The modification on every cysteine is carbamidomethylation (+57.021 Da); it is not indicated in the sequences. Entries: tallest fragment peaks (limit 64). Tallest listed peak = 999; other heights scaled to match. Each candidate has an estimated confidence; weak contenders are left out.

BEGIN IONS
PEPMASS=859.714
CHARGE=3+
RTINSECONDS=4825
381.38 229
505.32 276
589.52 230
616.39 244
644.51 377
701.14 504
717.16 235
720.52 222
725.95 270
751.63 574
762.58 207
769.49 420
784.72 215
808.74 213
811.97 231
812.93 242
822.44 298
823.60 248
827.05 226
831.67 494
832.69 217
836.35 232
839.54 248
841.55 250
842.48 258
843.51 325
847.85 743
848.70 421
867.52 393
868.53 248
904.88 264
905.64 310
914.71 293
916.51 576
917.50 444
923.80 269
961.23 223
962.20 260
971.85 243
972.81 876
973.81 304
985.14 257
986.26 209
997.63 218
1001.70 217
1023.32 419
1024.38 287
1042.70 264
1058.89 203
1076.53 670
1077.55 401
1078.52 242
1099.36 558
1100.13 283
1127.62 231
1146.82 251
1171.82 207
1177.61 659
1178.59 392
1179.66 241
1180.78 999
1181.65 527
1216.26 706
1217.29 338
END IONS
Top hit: FTARDEFPYCLTCFCDLYAK, 0.99
Chemical formula: C116H165N27O34S3; Calculated monoisotopic mass: 2576.1174 Da; Explained intensity: 48%; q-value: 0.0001
Ion assignments:
381.38,y3
589.52,y9²⁺
644.51,b10²⁺
701.14,b11²⁺
720.52,b6
725.95,y11²⁺
751.63,b12²⁺
769.49,y6
822.44,b13-H2O²⁺
831.67,b13²⁺
839.54,a7
867.52,b7
868.53,b7+i
904.88,b14²⁺
916.51,y7
985.14,b15²⁺ or y15-H2O²⁺
1042.70,b16²⁺ or y16-H2O²⁺
1076.53,y8
1077.55,y8+i
1099.36,b17²⁺
1127.62,b9
1171.82,b18-H2O²⁺
1177.61,y9
1178.59,y9+i
1180.78,b18²⁺
1216.26,b19²⁺

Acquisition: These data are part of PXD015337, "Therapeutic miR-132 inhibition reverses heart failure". This one is from Rattus norvegicus. Cleaved with trypsin. The mass spectrometer was Orbitrap Fusion Lumos. Low-resolution MS/MS; allow 0.5 m/z on fragment masses.